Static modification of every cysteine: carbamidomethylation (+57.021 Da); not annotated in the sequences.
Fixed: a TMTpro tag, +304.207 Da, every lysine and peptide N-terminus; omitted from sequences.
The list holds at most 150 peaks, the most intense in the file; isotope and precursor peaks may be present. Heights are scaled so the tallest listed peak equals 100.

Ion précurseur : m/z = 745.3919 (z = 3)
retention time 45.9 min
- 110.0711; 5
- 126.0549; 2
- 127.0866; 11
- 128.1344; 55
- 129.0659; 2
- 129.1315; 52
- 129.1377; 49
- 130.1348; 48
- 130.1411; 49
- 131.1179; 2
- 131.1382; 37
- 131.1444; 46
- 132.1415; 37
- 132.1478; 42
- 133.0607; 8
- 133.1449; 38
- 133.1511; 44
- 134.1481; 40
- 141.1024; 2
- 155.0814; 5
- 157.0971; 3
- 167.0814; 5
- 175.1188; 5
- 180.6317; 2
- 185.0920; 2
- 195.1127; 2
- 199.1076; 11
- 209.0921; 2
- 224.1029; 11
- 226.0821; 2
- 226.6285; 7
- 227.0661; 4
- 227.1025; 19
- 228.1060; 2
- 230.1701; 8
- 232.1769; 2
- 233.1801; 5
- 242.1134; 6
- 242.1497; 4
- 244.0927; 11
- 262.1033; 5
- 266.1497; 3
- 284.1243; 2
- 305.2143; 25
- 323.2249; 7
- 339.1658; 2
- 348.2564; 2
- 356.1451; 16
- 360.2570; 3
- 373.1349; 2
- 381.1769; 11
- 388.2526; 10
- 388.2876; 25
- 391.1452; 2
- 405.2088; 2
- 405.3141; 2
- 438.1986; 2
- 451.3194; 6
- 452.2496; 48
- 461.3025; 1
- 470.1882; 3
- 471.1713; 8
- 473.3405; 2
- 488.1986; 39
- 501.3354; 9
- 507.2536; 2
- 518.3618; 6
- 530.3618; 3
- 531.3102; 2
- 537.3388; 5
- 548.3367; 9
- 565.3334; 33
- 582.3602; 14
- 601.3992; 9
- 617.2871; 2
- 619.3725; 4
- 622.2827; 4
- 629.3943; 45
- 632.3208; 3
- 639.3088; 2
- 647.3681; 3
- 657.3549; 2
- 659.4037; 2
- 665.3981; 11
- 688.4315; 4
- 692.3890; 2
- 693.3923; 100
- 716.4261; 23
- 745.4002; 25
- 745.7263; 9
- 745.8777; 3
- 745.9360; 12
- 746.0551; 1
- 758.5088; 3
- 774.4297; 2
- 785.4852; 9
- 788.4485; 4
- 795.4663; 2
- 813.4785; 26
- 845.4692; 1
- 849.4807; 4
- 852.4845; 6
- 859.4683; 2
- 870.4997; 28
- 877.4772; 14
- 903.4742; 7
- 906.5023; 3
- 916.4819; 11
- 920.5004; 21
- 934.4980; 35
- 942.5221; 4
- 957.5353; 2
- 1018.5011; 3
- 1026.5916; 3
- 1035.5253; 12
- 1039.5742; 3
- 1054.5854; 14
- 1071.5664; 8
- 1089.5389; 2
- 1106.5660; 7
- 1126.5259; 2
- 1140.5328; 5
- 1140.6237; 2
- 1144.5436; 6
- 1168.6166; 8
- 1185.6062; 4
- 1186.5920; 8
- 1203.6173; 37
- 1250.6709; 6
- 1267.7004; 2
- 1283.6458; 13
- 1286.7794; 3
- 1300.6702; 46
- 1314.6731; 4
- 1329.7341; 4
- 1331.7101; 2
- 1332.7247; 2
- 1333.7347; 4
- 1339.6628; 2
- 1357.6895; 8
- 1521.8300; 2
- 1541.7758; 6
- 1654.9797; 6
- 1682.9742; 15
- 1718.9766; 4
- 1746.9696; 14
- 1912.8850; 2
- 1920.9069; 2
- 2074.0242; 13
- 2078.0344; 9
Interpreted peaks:
| m/z | ion |
|---|---|
| 262.1033 | y2 |
| 391.1452 | y3 |
| 488.1986 | y4 |
| 920.5004 | y5 |
| 1035.5253 | y6 |
| 1106.5660 | y7 |
| 1203.6173 | y8 |
| 1300.6702 | y9 |
| 1357.6895 | y10 |
| 1541.7758 | y12 |
| 452.2496 | b1 |
| 565.3334 | b2 |
| 693.3923 | b3 |
| 877.4772 | b5 |
| 934.4980 | b6 |
| 1314.6731 | b10 |
| 1746.9696 | b11 |
| 244.0927 | y2-H2O |
| 373.1349 | y3-H2O |
| 470.1882 | y4-H2O |
| 471.1713 | y4-NH3 |
| 903.4742 | y5-NH3 |
| 1018.5011 | y6-NH3 |
| 1089.5389 | y7-NH3 |
| 1185.6062 | y8-H2O |
| 1186.5920 | y8-NH3 |
| 1283.6458 | y9-NH3 |
| 501.3354 | b2-CH4SO |
| 629.3943 | b3-CH4SO |
| 813.4785 | b5-CH4SO |
| 859.4683 | b5-H2O |
| 870.4997 | b6-CH4SO |
| 916.4819 | b6-H2O |
| 1250.6709 | b10-CH4SO |
| 1682.9742 | b11-CH4SO |
| 537.3388 | a2 |
| 665.3981 | a3 |
| 849.4807 | a5 |
| 906.5023 | a6 |
| 1718.9766 | a11 |
| 127.0866 | int(GP-CO) |
| 155.0814 | int(GP) |
| 157.0971 | int(PS-CO) |
| 167.0814 | int(PS-H2O) |
| 185.0920 | int(PS) |
| 195.1127 | int(PP) |
| 199.1076 | int(PE-CO) |
| 209.0921 | int(PE-H2O) |
| 224.1029 | int(PSG-H2O) |
| 227.1025 | int(PE) |
| 242.1134 | int(PSG) |
| 242.1497 | int(LQ) |
| 266.1497 | int(PPA) |
| 284.1243 | int(PAD) |
| 339.1658 | int(PSGP) |
| 356.1451 | int(PEE) |
| 381.1769 | int(PPAD) |
| 507.2536 | int(PSGPPA) |
| 530.3618 | int(KP) |
| 548.3367 | int(DK) |
| 619.3725 | int(ADK) |
| 659.4037 | int(KPE) |
| 716.4261 | int(PADK) |
| 774.4297 | int(DKPE) |
| 788.4485 | int(KPEE) |
| 942.5221 | int(PADKPE) |
| 305.2143 | cleaved tag |
| 128.1344 | reporter |
| 129.1315 | reporter |
| 129.1377 | reporter |
| 130.1348 | reporter |
| 130.1411 | reporter |
| 131.1382 | reporter |
| 131.1444 | reporter |
| 132.1415 | reporter |
| 132.1478 | reporter |
| 133.1449 | reporter |
| 133.1511 | reporter |
| 134.1481 | reporter |
| 228.1060 | int(PE) M+1 |
Sequences that fit:
#1 M[Oxidation]LQPSGPPADKPEEN	confident
Modified residues: oxidation on M1
Chemical formula: C84[13C]14H158N20[15N]4O32S
Monoisotopic mass: 2233.1546 Da
Explained intensity: 80%
Backbone bonds with an ion: 12 of 14
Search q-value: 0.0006
Source protein: Splicing factor 3B subunit 5 (Sf3b5, A6JP52)
Protein positions: 72-86
Organism: Rattus norvegicus
Observed mass: 2233.154 Da
Residues whose order the peaks leave open: P4-S5, E14-N15

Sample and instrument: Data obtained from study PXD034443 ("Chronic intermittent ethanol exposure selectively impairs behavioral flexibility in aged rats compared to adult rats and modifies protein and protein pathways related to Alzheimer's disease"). organism=Rattus norvegicus. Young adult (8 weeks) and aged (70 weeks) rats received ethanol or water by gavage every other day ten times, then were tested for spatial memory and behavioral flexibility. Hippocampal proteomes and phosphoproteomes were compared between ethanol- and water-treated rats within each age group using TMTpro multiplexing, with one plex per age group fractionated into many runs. Experimental condition: material: hippocampus; time: aged (70 weeks old at start); tmt mix: ethanol gavage and water gavage rats; fraction: 19. Proteolysis: trypsin. Which instrument? Q Exactive HF.